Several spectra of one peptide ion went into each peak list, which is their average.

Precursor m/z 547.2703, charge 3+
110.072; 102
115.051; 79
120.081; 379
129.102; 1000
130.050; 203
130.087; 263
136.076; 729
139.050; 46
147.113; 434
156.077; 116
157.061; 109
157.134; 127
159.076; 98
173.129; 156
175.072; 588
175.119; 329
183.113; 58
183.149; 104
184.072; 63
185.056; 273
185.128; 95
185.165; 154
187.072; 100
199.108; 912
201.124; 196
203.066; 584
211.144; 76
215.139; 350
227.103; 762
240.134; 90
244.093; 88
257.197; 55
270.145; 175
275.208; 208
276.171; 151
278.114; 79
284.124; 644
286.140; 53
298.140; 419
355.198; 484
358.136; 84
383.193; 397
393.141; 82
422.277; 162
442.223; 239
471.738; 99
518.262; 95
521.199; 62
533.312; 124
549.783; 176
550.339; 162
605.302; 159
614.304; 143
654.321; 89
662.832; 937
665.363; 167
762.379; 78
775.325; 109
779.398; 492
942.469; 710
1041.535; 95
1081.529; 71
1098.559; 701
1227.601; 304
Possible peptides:
* DSLPEGVYNDQFKK: 99%
Mods: none; Intensity explained: 84%; Bond coverage: 12 of 13; Source protein: Lysine--tRNA ligase, heat inducible (lysU, P0A8N5); Position in protein: 102-115; Order not fixed by the main ion series: D1-S2
Annotation:
m/z 120.081: F immonium
m/z 129.102: y1-H2O
m/z 130.087: y1-NH3
m/z 136.076: Y immonium
m/z 147.113: y1
m/z 159.076: internal EG-CO
m/z 173.129: internal SL-CO
m/z 175.072: a2
m/z 183.113: internal SL-H2O
m/z 183.149: internal LP-CO
m/z 185.056: b2-H2O
m/z 187.072: internal EG
m/z 199.108: internal PE-CO
m/z 201.124: internal SL
m/z 203.066: b2
m/z 211.144: internal LP
m/z 227.103: internal PE
m/z 244.093: internal DQ
m/z 257.197: y2-H2O
m/z 275.208: y2
m/z 276.171: internal FK
m/z 278.114: internal YN
m/z 284.124: internal PEG
m/z 286.140: internal EGV
m/z 298.140: b3-H2O
m/z 358.136: internal NDQ
m/z 383.193: internal PEGV
m/z 393.141: internal YND
m/z 422.277: y3
m/z 442.223: y11³⁺
m/z 471.738: y7²⁺
m/z 521.199: internal YNDQ
m/z 533.312: y4-NH3
m/z 549.783: y9²⁺
m/z 550.339: y4
m/z 605.302: y10-H2O²⁺
m/z 614.304: y10²⁺
m/z 654.321: y11-NH3²⁺
m/z 662.832: y11²⁺
m/z 665.363: y5
m/z 762.379: y6-NH3
m/z 779.398: y6
m/z 942.469: y7
m/z 1041.535: y8
m/z 1081.529: y9-NH3
m/z 1098.559: y9
m/z 1227.601: y10

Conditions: Organism: Escherichia coli. Peptides were fragmented with HCD.